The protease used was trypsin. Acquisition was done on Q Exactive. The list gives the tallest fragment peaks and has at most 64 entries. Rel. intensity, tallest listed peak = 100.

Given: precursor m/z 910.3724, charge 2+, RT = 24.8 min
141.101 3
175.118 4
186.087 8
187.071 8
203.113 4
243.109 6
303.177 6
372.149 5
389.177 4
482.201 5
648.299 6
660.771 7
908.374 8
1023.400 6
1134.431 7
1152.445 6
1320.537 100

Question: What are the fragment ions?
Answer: 175.118 y1, 186.087 GQ internal, 187.071 b2, 243.109 GGQ internal, 303.177 y2, 372.149 b5, 482.201 b6-H2O, 648.299 y5, 660.771 y11^2+, 908.374 y7, 1023.400 y8, 1134.431 y9-H2O, 1152.445 y9, 1320.537 y11

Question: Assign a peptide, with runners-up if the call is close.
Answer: GEAGGQPAEDEMSEEQR (almost certain)